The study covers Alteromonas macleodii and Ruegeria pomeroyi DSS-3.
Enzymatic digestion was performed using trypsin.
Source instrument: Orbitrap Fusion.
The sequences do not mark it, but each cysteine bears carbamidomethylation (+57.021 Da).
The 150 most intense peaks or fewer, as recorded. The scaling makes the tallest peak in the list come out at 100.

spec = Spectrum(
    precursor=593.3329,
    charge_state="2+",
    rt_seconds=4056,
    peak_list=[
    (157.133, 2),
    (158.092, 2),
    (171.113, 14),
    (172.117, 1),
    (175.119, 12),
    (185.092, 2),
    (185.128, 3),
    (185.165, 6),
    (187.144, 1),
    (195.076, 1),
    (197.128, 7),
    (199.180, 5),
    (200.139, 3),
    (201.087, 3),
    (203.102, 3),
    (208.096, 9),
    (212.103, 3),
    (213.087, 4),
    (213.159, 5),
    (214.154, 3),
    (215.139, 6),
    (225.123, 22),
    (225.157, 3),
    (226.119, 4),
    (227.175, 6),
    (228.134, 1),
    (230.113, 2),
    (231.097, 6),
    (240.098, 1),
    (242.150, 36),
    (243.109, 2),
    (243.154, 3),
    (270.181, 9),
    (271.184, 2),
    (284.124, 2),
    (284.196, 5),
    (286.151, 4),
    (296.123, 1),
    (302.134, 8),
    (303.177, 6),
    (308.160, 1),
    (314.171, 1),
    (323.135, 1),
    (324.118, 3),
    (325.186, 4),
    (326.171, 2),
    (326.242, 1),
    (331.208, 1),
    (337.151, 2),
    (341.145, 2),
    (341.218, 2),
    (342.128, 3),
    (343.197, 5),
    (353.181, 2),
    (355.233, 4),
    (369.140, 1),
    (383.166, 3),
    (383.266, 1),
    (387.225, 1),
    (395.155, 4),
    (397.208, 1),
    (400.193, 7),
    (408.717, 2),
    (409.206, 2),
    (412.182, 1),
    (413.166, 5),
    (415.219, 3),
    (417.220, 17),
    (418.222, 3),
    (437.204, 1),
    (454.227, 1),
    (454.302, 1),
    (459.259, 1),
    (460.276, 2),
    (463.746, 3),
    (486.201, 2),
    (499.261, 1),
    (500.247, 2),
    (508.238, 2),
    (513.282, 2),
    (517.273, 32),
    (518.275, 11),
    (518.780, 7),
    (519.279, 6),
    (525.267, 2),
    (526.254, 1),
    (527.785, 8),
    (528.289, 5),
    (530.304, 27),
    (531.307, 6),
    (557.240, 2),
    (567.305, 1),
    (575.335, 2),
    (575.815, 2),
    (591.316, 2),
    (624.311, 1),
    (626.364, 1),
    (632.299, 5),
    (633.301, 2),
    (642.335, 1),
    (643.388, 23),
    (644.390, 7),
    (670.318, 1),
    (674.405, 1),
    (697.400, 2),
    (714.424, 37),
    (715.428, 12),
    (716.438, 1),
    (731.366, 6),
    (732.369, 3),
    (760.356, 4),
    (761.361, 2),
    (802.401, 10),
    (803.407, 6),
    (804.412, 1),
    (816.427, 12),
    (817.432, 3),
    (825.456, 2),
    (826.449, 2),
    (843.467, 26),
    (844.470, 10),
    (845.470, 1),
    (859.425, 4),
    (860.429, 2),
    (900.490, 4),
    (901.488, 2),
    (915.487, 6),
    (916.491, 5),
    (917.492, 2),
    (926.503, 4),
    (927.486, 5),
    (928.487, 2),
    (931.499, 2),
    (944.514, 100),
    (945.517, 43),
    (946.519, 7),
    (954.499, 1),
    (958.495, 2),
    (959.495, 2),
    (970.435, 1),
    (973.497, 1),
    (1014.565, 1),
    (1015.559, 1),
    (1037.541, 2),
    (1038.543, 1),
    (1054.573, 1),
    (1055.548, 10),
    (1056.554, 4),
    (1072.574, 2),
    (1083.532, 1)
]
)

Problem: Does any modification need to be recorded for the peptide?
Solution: No, nothing to report.

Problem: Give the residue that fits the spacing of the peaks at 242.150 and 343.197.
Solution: The residue mass of threonine (T) is 101.048, which matches the gap of 101.047.

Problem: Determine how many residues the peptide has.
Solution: A total of 10 residues.

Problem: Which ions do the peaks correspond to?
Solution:
175.119	y1 +R
303.177	y2 +Q
417.220	y3 +N
530.304	y4 +L
643.388	y5 +L
714.424	y6 +A
843.467	y7 +E
944.514	y8 +T
1072.574	y9 +Q
242.150	b2 +LQ
343.197	b3 +T
158.092	y1-NH3
286.151	y2-NH3
400.193	y3-NH3
513.282	y4-NH3
626.364	y5-NH3
697.400	y6-NH3
825.456	y7-H2O
926.503	y8-H2O
927.486	y8-NH3
1055.548	y9-NH3
527.785	y9-H2O^2
225.123	b2-NH3
325.186	b3-H2O
326.171	b3-NH3
454.227	b4-H2O
525.267	b5-H2O
526.254	b5-NH3
214.154	a2
157.133	int AL-CO
185.128	int AL
200.139	int LN-CO
201.087	int EA
203.102	int TE-CO
212.103	int QT-H2O
213.087	int TE-H2O
228.134	int LN
230.113	int QT
231.097	int TE
243.109	int NQ
284.124	int TEA-H2O
302.134	int TEA
314.171	int EAL
341.218	int LLN
415.219	int TEAL
243.154	b2 M+1
418.222	y3 M+1
528.289	y9-H2O^2 M+1
531.307	y4 M+1
644.390	y5 M+1
715.428	y6 M+1
844.470	y7 M+1
845.470	y7 M+2
928.487	y8-NH3 M+1
945.517	y8 M+1
946.519	y8 M+2
1056.554	y9-NH3 M+1

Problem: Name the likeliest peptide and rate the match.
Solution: LQTEALLNQR
Est. probability: 99%
Probable co-eluting peptide: IIVVGAEGDVGR/2 at m/z 592.83, with b2 227.175, b3 326.242, y3 331.208, y6 632.299, y8 760.356, y9 859.425, y10 958.495